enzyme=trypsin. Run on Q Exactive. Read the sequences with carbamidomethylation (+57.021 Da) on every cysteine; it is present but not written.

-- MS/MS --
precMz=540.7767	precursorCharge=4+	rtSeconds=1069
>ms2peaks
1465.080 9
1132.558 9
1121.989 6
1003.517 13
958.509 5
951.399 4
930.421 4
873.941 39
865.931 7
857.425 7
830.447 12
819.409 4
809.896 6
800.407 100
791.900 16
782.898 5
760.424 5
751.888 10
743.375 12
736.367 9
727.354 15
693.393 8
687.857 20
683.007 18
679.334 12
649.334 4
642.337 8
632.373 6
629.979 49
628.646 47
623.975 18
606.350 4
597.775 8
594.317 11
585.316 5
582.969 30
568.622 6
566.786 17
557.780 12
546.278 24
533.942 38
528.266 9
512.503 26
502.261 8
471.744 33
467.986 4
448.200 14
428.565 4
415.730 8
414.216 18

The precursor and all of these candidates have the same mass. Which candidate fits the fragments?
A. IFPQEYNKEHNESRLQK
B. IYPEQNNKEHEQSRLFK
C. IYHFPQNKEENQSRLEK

Candidate C: IYHFPQNKEENQSRLEK. In terms of matched b and y ions, the counts are 2 for A, 2 for B and 15 for C.

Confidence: 0.99
Assignments:
mz,ion
414.216,b3
448.200,int(YHF)
471.744,y15 4+
502.261,y8 2+
512.503,y16 4+
533.942,y13 3+
557.780,y9-H2O 2+
566.786,y9 2+
582.969,y14 3+
628.646,y15 3+
632.373,y5
679.334,y11-NH3 2+
683.007,y16 3+
687.857,y11 2+
743.375,y12-NH3 2+
751.888,y12 2+
760.424,y6
791.900,y13-NH3 2+
800.407,y13 2+
873.941,y14 2+
1003.517,y8
1132.558,y9